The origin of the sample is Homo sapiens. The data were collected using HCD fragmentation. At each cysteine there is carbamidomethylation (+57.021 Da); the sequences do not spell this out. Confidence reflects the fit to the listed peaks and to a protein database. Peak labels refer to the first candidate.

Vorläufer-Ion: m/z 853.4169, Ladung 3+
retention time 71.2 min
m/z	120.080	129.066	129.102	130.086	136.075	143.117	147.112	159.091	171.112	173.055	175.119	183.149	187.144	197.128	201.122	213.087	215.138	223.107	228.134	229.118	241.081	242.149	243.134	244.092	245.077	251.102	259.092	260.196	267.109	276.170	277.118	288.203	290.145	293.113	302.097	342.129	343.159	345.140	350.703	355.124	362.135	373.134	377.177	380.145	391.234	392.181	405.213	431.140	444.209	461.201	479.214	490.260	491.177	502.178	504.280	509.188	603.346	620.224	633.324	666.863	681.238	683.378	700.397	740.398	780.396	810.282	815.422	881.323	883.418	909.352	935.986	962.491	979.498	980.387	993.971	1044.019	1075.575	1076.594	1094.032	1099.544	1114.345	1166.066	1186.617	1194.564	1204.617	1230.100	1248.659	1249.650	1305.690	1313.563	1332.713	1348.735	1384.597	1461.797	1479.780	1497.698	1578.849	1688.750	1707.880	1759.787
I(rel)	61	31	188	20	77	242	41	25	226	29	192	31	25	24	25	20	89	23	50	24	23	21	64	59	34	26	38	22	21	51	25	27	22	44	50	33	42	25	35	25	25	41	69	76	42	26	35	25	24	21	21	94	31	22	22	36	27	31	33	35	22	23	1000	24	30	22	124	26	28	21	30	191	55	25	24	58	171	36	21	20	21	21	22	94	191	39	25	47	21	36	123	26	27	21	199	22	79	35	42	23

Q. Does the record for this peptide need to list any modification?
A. No reportable modification.

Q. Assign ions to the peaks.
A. imm F (120.080) | int(AG) (129.066) | imm Y (136.075) | a2 (143.117) | b2 (171.112) | int(GD) (173.055) | y1 (175.119) | int(IS) (201.122) | int(DP) (213.087) | int(EL-CO) (215.138) | int(SY-CO) (223.107) | b3 (228.134) | int(EV) (229.118) | int(EE-H2O) (241.081) | int(EL) (243.134) | int(AGD) (244.092) | int(DE) (245.077) | int(SY) (251.102) | int(EE) (259.092) | int(FK) (276.170) | y2 (290.145) | int(YE) (293.113) | int(GDE) (302.097) | b4 (343.159) | y6^2+ (350.703) | int(ESY-H2O) (362.135) | int(AGDE) (373.134) | y3 (377.177) | int(ESY) (380.145) | int(YEV) (392.181) | int(FKE) (405.213) | int(GDEE) (431.140) | int(SYEV) (479.214) | y4 (490.260) | int(EVFK) (504.280) | int(EESY) (509.188) | y5 (603.346) | y11^2+ (666.863) | y6 (700.397) | y12^2+ (740.398) | y7 (815.422) | y15^2+ (935.986) | y8 (962.491) | y16^2+ (979.498) | b9 (980.387) | y17^2+ (1044.019) | y9 (1075.575) | y18-H2O^2+ (1099.544) | y10-H2O (1186.617) | y20^2+ (1194.564) | y10 (1204.617) | y11 (1332.713) | y12 (1479.780) | y13 (1578.849) | y14 (1707.880)

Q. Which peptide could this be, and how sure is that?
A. VAGDEESYEVFKELFDPIISDR (prob. 99%)

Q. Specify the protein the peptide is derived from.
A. Creatine kinase M-type (CKM, P06732), residues 75 to 96.

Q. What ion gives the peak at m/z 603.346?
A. m/z 603.346 = y5; the last 5 residues (IISDR), charge 1+.